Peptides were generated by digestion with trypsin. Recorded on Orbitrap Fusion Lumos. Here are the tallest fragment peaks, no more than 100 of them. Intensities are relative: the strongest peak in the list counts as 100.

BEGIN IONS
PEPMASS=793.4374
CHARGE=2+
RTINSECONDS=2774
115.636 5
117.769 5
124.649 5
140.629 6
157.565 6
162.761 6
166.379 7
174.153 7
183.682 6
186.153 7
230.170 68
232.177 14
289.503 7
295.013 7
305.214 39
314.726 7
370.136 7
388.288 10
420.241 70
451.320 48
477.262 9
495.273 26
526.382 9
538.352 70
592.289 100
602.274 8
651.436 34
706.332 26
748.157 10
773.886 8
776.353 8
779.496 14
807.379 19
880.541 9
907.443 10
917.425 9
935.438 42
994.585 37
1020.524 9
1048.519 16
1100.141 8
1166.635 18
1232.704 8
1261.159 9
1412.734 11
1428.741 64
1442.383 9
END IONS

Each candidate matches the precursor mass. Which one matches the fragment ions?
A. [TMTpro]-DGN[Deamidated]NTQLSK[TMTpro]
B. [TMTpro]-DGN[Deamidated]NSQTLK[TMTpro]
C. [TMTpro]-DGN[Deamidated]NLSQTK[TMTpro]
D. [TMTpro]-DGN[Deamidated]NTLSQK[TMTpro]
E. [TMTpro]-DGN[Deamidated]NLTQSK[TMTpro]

It's A: [TMTpro]-DGN[Deamidated]NTQLSK[TMTpro]. Ion matches (b and y): 14 for A, 8 for B, 8 for C, 10 for D and 10 for E.

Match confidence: 0.99
Annotated peaks: 305.21 intact tag; 420.24 b_1; 451.32 y_1; 477.26 b_2; 538.35 y_2; 592.29 b_3; 651.44 y_3; 706.33 b_4; 779.50 y_4; 807.38 b_5; 880.54 y_5; 907.44 a_6; 917.43 b_6-H2O; 935.44 b_6; 994.59 y_6; 1020.52 a_7; 1048.52 b_7; 1166.64 y_8